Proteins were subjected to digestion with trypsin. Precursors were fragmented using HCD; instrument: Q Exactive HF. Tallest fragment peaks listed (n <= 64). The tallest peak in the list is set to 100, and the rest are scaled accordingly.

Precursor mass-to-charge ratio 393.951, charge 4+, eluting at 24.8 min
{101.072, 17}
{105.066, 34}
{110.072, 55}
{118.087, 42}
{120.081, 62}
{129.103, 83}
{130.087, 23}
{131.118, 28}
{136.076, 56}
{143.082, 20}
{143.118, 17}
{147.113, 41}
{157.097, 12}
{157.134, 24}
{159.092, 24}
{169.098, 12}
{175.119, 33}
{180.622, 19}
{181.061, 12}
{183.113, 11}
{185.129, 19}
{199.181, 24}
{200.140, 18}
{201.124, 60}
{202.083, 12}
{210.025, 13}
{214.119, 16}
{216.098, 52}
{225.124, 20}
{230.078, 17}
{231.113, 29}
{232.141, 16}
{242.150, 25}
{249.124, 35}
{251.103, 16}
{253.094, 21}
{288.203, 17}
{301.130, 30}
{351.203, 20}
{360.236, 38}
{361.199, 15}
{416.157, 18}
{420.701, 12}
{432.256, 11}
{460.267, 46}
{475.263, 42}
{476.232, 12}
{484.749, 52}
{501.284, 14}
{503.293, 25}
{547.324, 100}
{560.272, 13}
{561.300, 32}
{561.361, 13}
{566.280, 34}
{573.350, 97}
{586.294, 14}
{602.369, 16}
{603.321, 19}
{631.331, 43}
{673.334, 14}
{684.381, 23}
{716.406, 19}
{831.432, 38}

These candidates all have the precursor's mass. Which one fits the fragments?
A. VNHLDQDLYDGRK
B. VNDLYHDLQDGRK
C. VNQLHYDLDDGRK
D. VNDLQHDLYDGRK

Best fit: B

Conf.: firm, 99%
Fragment ions: immonium Q at 101.07, immonium H at 110.07, y(1)-H2O at 129.10, y(1)-NH3 at 130.09, immonium Y at 136.08, y(1) at 147.11, y(4)+++ at 159.09, y(3)++ at 180.62, b(2) at 214.12, y(3) at 360.24, internal YHD at 416.16, y(4) at 475.26, b(12)+++ at 476.23, y(8)++ at 484.75, y(9)++ at 566.28, y(5)-NH3 at 586.29, y(5) at 603.32, y(6) at 716.41, y(7) at 831.43